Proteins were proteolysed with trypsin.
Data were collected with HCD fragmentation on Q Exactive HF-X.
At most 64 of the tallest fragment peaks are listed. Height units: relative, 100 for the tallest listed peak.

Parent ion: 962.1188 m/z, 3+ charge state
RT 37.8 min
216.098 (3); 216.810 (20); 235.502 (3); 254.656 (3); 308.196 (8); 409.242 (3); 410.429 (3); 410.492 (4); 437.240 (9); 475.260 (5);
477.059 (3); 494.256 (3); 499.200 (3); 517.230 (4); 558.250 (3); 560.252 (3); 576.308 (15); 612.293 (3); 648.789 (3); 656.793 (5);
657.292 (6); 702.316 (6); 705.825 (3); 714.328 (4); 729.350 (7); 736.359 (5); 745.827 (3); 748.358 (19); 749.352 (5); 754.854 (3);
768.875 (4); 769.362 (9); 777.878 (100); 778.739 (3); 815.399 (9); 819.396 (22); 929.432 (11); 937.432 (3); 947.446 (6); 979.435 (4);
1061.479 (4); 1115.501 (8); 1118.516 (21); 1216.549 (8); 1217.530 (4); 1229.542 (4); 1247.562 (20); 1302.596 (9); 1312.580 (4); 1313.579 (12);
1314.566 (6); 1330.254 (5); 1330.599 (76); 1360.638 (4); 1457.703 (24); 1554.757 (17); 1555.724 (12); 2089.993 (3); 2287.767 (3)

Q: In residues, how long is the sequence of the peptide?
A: Residues: 29.

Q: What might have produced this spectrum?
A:
1. SGRSEGQLNGETNPPIEGNQAGDTAASAR, probability 0.99

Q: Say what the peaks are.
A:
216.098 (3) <internal-TN>; 216.810 (20) <n/a>; 235.502 (3) <n/a>; 254.656 (3) <n/a>; 308.196 (8) <internal-PPI>; 409.242 (3) <n/a>; 410.429 (3) <n/a>; 410.492 (4) <n/a>; 437.240 (9) <internal-PPIE>; 475.260 (5) <y5>;
477.059 (3) <n/a>; 494.256 (3) <internal-PPIEG>; 499.200 (3) <n/a>; 517.230 (4) <b5>; 558.250 (3) <b11++>; 560.252 (3) <n/a>; 576.308 (15) <y6>; 612.293 (3) <n/a>; 648.789 (3) <n/a>; 656.793 (5) <b13-H2O++>;
657.292 (6) <b13-NH3++>; 702.316 (6) <b7>; 705.825 (3) <b14-NH3++>; 714.328 (4) <b14++>; 729.350 (7) <y15++>; 736.359 (5) <n/a>; 745.827 (3) <n/a>; 748.358 (19) <y8>; 749.352 (5) <n/a>; 754.854 (3) <n/a>;
768.875 (4) <y16-H2O++>; 769.362 (9) <y16-NH3++>; 777.878 (100) <y16++>; 778.739 (3) <n/a>; 815.399 (9) <b8>; 819.396 (22) <y9>; 929.432 (11) <b9>; 937.432 (3) <n/a>; 947.446 (6) <y10>; 979.435 (4) <n/a>;
1061.479 (4) <y11>; 1115.501 (8) <b11>; 1118.516 (21) <y12>; 1216.549 (8) <b12>; 1217.530 (4) <n/a>; 1229.542 (4) <y13-H2O>; 1247.562 (20) <y13>; 1302.596 (9) <a13>; 1312.580 (4) <b13-H2O>; 1313.579 (12) <b13-NH3>;
1314.566 (6) <n/a>; 1330.254 (5) <n/a>; 1330.599 (76) <b13>; 1360.638 (4) <y14>; 1457.703 (24) <y15>; 1554.757 (17) <y16>; 1555.724 (12) <n/a>; 2089.993 (3) <n/a>; 2287.767 (3) <n/a>

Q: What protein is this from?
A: Protein SON (Son, Q9QX47), residues 26 to 54.